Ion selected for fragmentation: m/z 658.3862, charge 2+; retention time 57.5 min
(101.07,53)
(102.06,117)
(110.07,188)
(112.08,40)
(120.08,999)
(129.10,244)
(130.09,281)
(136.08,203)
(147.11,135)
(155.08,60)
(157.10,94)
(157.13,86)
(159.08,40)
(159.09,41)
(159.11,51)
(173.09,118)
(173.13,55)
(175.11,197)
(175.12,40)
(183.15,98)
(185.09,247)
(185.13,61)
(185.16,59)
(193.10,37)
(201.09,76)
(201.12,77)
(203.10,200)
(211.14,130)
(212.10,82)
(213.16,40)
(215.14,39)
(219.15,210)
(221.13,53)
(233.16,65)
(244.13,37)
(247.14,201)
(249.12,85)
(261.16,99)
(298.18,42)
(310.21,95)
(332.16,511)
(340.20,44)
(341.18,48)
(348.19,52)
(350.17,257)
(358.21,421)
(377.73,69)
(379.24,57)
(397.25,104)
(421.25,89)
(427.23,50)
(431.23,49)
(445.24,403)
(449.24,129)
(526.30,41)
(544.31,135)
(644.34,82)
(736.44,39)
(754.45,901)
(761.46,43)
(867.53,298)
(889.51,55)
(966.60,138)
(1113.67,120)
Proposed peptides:
  TTFVLPLVSPNK - near certain
Modified residues: none | Elemental formula: C62H102N14O17 | Monoisotopic mass: 1314.7547 Da | Matched intensity: 80% | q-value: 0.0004 | Measured neutral mass: 1314.758 Da
Annotated peaks:
147.11,y1
261.16,y2
358.21,y3
445.24,y4
544.31,y5
754.45,y7
377.73,y7++
867.53,y8
966.60,y9
1113.67,y10
203.10,b2
350.17,b3
449.24,b4
129.10,y1-H2O
130.09,y1-NH3
244.13,y2-NH3
340.20,y3-H2O
341.18,y3-NH3
427.23,y4-H2O
526.30,y5-H2O
736.44,y7-H2O
185.09,b2-H2O
332.16,b3-H2O
431.23,b4-H2O
175.11,a2
421.25,a4
183.15,int(LP-CO)
185.16,int(VL-CO)
211.14,int(LP)
212.10,int(PN)
213.16,int(VL)
219.15,int(FV-CO)
221.13,int(TF-CO)
247.14,int(FV)
249.12,int(TF)
310.21,int(VLP)
348.19,int(TFV)
397.25,int(PLVS)
120.08,immonium F

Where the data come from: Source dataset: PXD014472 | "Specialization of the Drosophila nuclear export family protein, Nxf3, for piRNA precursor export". Source organism: Drosophila melanogaster. The study asks how piRNA precursors from dual-strand clusters in Drosophila ovaries are exported from the nucleus, and identifies Bootlegger and Nxf3 as required factors. Nxf3 was immunoprecipitated from wild-type ovaries and its co-purifying proteins were identified by mass spectrometry. Ovaries from about 100 w1118 flies lysed in RIPA buffer, Nxf3 immunoprecipitated with an antibody on protein A/G magnetic beads, trypsin-digested on beads, analysed on a Q Exactive HF and searched with SequestHT in Proteome Discoverer 2.2. Recorded for this sample: strain: w1118; material: ovary; genotype: wild type (control); time: 3-5 days old; treatment: Nxf3 immunoprecipitation; extract: anti-Nxf3 immunoprecipitate, on-bead trypsin digest. Enzyme: trypsin. The spectra come from Q Exactive HF, and fragmentation was by HCD.